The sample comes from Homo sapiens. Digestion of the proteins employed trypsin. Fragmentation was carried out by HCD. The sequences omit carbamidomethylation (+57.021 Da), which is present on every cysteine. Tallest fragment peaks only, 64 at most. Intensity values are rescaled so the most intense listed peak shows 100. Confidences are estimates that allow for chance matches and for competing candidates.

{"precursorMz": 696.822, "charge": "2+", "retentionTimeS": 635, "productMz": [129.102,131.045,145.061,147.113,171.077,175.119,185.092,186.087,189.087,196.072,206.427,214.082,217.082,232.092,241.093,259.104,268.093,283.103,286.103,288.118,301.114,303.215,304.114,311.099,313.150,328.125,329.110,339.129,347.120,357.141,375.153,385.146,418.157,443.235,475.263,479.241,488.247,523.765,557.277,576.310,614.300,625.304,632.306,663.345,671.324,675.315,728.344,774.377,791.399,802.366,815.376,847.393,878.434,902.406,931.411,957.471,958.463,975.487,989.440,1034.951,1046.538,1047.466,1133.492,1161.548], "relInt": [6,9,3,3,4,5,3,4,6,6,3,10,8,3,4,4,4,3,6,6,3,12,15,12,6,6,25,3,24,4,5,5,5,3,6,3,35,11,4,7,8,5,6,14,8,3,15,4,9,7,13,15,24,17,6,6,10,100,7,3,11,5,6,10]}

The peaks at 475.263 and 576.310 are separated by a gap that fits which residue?
The difference is 101.047, which corresponds to threonine (T), residue mass 101.048.

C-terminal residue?
Lysine, symbol K.

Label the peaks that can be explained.
y1+ at 147.11, y2+ at 303.22, y4+ at 475.26, y5+ at 576.31, y6+ at 663.35, y7+ at 791.40, y8+ at 878.43, y9+ at 975.49, y9++ at 488.25, y10++ at 523.77, y11+ at 1161.55, b1+ at 131.05, b2+ at 232.09, b3+ at 347.12, b4+ at 418.16, y1-H2O+ at 129.10, y7-NH3+ at 774.38, y9-H2O+ at 957.47, y9-NH3+ at 958.46, y9-H2O++ at 479.24, b2-H2O+ at 214.08, b3-H2O+ at 329.11, int(ST-H2O) at 171.08, int(PS) at 185.09, int(ST) at 189.09, int(TD) at 217.08, int(TDA) at 288.12, int(PSQ) at 313.15

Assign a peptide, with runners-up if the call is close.
#1 [+43.0058]-STDAPSQSTGDRK (0.99)